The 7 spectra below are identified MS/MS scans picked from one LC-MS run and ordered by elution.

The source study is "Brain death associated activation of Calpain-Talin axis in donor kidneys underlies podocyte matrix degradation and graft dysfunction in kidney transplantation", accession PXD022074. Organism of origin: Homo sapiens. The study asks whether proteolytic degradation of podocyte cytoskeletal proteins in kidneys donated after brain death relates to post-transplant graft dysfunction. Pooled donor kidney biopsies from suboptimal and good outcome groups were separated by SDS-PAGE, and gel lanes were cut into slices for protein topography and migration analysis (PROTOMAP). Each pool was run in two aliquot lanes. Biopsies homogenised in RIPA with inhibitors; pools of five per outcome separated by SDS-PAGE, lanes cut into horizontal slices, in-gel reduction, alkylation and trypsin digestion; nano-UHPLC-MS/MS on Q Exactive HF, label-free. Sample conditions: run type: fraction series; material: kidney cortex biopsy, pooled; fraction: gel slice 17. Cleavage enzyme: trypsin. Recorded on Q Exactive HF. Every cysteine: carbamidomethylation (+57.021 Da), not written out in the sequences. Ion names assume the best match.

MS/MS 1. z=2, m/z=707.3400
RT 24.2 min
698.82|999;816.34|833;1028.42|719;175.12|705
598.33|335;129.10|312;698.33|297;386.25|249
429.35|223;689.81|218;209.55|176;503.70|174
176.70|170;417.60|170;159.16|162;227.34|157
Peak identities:
prec-NH3++	698.82
y6	816.34
y8	1028.42
y1	175.12
b5	598.33
prec-H2O++	698.33
b3	386.25
Call: KTRPDGNCFYR - 0.90
Elemental formula: C60H92N20O18S | Theoretical neutral mass: 1412.6619 Da | Protein match: Ubiquitin thioesterase OTUB1 (OTUB1, Q96FW1) | Order not shown by the fragments: K1-R3, P4-D5, G6-Y10

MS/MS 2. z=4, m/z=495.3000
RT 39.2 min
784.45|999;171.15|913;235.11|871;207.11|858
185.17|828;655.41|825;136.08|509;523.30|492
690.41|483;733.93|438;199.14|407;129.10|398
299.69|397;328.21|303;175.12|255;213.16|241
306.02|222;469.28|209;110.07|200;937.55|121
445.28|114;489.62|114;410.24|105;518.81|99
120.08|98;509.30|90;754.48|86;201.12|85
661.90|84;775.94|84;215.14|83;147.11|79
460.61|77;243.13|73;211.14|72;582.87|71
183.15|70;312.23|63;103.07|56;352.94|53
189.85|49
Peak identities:
y15++	784.45
a2	171.15
VL-CO internal	185.17
y15+++	523.30
y13++	690.41
y14++	733.93
b2	199.14
y5++	299.69
y1	175.12
VL internal	213.16
y8++	469.28
y8	937.55
y14+++	489.62
y9++	518.81
VT internal	201.12
y12++	661.90
y15-NH3++	775.94
y13+++	460.61
PL internal	211.14
y10++	582.87
PL-CO internal	183.15
b3	312.23
Call: VVLVTSGGTKVPLEARPVR - 0.99
Elemental formula: C88H156N26O25 | Theoretical neutral mass: 1977.1735 Da | Protein match: Phosphopantothenate--cysteine ligase (PPCS, Q9HAB8) | Order not shown by the fragments: G8-T9, P12-E14, A15-V18

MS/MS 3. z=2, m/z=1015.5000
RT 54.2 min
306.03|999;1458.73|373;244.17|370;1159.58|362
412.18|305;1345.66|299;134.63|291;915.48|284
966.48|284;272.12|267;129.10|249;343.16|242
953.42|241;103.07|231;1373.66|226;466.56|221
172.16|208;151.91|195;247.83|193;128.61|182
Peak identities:
y13	1458.73
y10	1159.58
y12	1345.66
y18++	915.48
b3	272.12
y1-H2O	129.10
b4	343.16
Call: AEAAASALADADADLEERLK - 0.90
Elemental formula: C84H140N24O34 | Theoretical neutral mass: 2028.9964 Da | Protein match: Charged multivesicular body protein 2a (CHMP2A, O43633) | Order not shown by the fragments: A1-E2, A5-A7, A9-D10, A11-K20

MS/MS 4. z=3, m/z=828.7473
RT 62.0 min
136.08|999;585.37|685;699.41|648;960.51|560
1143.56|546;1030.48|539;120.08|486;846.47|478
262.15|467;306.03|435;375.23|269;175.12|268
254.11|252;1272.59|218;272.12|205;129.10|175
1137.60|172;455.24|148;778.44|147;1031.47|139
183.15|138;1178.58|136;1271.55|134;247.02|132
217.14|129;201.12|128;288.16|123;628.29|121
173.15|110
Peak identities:
imm(Y)	136.08
y5	585.37
y6	699.41
y8	960.51
b10	1143.56
b9	1030.48
imm(F)	120.08
y7	846.47
y2	262.15
y3	375.23
y1	175.12
y10	1178.58
IS internal	201.12
Call: KGWEVVESDLYAM[Oxidation]NFNPIISR - 0.99
Elemental formula: C112H170N28O34S | Theoretical neutral mass: 2483.2155 Da | Protein match: NAD(P)H dehydrogenase [quinone] 1 (NQO1, P15559) | Order not shown by the fragments: K1-D9, A12-M13, P17-I18

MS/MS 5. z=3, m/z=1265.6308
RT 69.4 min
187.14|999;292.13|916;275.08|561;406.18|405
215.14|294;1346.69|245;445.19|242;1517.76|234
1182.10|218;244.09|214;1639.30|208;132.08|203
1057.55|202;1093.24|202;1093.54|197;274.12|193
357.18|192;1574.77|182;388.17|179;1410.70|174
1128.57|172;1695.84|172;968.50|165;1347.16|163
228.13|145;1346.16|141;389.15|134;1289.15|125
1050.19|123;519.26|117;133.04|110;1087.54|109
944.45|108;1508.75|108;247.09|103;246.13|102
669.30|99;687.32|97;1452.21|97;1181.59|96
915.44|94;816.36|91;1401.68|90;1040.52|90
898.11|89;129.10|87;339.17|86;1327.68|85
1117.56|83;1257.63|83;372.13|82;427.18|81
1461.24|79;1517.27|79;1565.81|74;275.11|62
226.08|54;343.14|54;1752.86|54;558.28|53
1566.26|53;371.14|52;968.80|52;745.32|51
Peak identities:
a2	187.14
y2	292.13
NC internal	275.08
y3	406.18
b2	215.14
b4	445.19
EN internal	244.09
b9	1057.55
y2-H2O	274.12
LDQ internal	357.18
y3-H2O	388.17
b10	1128.57
b15-H2O	1695.84
LN internal	228.13
b24++	1346.16
y3-NH3	389.15
y4	519.26
imm(C(cam))	133.04
b8	944.45
b27-NH3++	1508.75
NC-CO internal	247.09
b6-H2O	669.30
b6	687.32
b26-NH3++	1452.21
b21++	1181.59
b7	816.36
b25-NH3++	1401.68
b9-NH3	1040.52
b12	1327.68
b20++	1117.56
b4-H2O	427.18
b27++	1517.27
b28-NH3++	1565.81
EN-H2O internal	226.08
b5	558.28
y6-NH3	745.32
Call: TIDDLEEKLAQAKEENVGLHQTLDQTLNELNCI - 0.99
Elemental formula: C160H264N44O60S | Theoretical neutral mass: 3793.8680 Da | Protein match: Tropomyosin alpha-4 chain (TPM4, P67936) | Order not shown by the fragments: T1-I2, Q11-A12, K13-H20, T22-D24, Q25-L27, N28-E29, C32-I33

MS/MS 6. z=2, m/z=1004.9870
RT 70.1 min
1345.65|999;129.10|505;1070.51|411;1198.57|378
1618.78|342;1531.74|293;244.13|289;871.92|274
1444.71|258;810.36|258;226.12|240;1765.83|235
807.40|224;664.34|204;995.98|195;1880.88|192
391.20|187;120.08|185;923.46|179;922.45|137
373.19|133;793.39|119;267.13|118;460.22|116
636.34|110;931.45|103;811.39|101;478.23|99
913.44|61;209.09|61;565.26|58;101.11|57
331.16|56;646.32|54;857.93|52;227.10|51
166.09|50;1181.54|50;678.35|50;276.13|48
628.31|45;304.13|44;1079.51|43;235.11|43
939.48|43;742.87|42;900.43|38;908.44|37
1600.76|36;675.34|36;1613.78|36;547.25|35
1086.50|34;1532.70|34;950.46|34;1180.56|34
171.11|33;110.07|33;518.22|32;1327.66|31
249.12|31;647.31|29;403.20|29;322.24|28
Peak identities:
y10	1345.65
y8	1070.51
y9	1198.57
y13	1618.78
y12	1531.74
b2	244.13
b14++	871.92
y11	1444.71
y6	810.36
b2-H2O	226.12
y14	1765.83
b13++	807.40
b6	664.34
prec-H2O++	995.98
y15	1880.88
b3	391.20
imm(F)	120.08
y7	923.46
b15++	922.45
b3-H2O	373.19
b7-H2O	793.39
y2	267.13
b4-H2O	460.22
a6	636.34
b7	811.39
b4	478.23
b15-H2O++	913.44
b5	565.26
a1	101.11
b6-H2O	646.32
b2-NH3	227.10
y1	166.09
y9-NH3	1181.54
b11++	678.35
FQ internal	276.13
FS internal	235.11
b12++	742.87
y13-H2O	1600.76
b13	1613.78
b5-H2O	547.25
y9-H2O	1180.56
y2-H2O	249.12
b6-NH3	647.31
Call: KDFSSVFQFLREEETF - 0.99
Elemental formula: C93H133N21O29 | Theoretical neutral mass: 2007.9578 Da | Protein match: 3-hydroxyisobutyrate dehydrogenase, mitochondrial (HIBADH, P31937) | Order not shown by the fragments: none

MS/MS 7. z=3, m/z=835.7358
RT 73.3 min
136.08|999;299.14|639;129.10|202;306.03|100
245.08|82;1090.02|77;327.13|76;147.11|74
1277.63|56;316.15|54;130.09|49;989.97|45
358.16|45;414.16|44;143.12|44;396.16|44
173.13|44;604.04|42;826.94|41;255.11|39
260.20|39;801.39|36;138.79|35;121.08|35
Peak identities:
imm(Y)	136.08
a2	299.14
y1-H2O	129.10
DE internal	245.08
y19++	1090.02
b2	327.13
y1	147.11
y11	1277.63
SLD internal	316.15
y1-NH3	130.09
y17++	989.97
LDE internal	358.16
b3	414.16
b3-H2O	396.16
y2	260.20
Call: YYSLDELSEKGIEDDLM[Oxidation]DLIK - 0.90
Elemental formula: C110H173N23O41S | Theoretical neutral mass: 2504.1880 Da | Protein match: Serine/threonine-protein phosphatase CPPED1 (CPPED1, Q9BRF8) | Order not shown by the fragments: D5-K10, G11-L19